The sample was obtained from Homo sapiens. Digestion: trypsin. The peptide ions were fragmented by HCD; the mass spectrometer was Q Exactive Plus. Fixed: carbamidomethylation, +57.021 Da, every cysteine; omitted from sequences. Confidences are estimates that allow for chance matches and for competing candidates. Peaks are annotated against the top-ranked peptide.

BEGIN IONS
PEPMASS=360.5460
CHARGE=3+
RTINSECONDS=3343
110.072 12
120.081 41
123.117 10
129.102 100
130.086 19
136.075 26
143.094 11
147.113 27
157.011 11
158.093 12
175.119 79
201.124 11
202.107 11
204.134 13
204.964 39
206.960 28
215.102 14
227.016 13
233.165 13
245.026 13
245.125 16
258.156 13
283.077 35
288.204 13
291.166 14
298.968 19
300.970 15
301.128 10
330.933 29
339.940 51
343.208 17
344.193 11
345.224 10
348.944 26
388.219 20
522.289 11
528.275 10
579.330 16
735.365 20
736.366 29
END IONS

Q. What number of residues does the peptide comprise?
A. 10 residues long.

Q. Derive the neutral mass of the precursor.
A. Computed: 1078.616 Da. Method: (m/z − 1.00728) × 3.

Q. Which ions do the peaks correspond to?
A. {"y1": 147.113, "y2": 204.134, "y3": 291.166, "y4": 388.219, "b5": 579.330, "y1-H2O": 129.102, "y1-NH3": 130.086, "immonium F": 120.081}

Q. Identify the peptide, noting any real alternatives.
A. KFFGVIPSGK [99%]